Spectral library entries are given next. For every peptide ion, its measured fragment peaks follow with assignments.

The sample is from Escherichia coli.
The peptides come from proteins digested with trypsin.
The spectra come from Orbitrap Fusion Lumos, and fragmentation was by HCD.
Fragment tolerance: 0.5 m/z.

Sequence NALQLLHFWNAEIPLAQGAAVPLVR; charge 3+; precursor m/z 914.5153
picco 136.2: 19,
picco 152.0: 32,
picco 169.2: 17 <b2-NH3+>,
picco 175.2: 27 <y1+>,
picco 183.1: 53,
picco 186.1: 18 <b2+>,
picco 197.2: 58,
picco 211.2: 44,
picco 282.2: 26 <b3-NH3+>,
picco 288.2: 22,
picco 299.3: 28 <b3+>,
picco 310.2: 17,
picco 410.3: 17 <b4-NH3+>,
picco 467.3: 25 <y4-NH3+>,
picco 484.3: 49 <y4+>,
picco 485.2: 16 <y4+ M+1>,
picco 583.4: 20 <y5+>,
picco 596.5: 22 <y12++>,
picco 611.3: 33,
picco 619.4: 21 <b10++>,
picco 654.5: 34 <y6+>,
picco 725.4: 23 <y7+>,
picco 782.5: 65 <y8+>,
picco 783.6: 33 <y8+ M+1>,
picco 786.3: 19,
picco 910.6: 36 <y9+>,
picco 911.6: 31,
picco 937.6: 21 <b8+>,
picco 981.6: 49 <y10+>,
picco 982.6: 27 <y10+ M+1>,
picco 991.5: 17,
picco 1120.6: 25 <b21-H2O++>,
picco 1124.7: 17,
picco 1191.8: 100 <y12+>,
picco 1192.7: 59 <y12+ M+1>,
picco 1193.8: 20,
picco 1308.8: 16 <b11+>,
picco 1334.7: 17,
picco 1437.8: 25 <b12+>,
picco 1438.9: 17 <b12+ M+1>
ID confidence: 99%

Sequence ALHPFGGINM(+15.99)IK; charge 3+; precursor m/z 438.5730
picco 110.2: 23 <imm(H)>,
picco 120.1: 39 <imm(F)>,
picco 129.1: 60 <y1-H2O+>,
picco 130.1: 34,
picco 136.2: 16,
picco 143.1: 55,
picco 147.1: 36 <y1+>,
picco 155.1: 21,
picco 159.1: 21,
picco 171.2: 24,
picco 173.1: 16,
picco 175.2: 22,
picco 187.2: 100,
picco 200.2: 16,
picco 218.3: 18,
picco 235.2: 19,
picco 251.3: 16,
picco 260.2: 60 <y2+>,
picco 262.1: 29,
picco 269.9: 30,
picco 276.1: 17,
picco 304.2: 20 <b3-H2O+>,
picco 322.2: 61 <b3+>,
picco 331.8: 75 <b7-H2O++>,
picco 347.2: 29,
picco 359.2: 17,
picco 409.2: 18,
picco 418.2: 19,
picco 430.3: 26,
picco 457.3: 30,
picco 508.3: 18,
picco 515.4: 23,
picco 521.3: 40 <y4+>,
picco 565.4: 67 <y10++>,
picco 566.3: 19,
picco 662.4: 80,
picco 663.4: 29,
picco 680.4: 26 <b7+>,
picco 705.5: 23,
picco 776.5: 18
ID confidence: 99%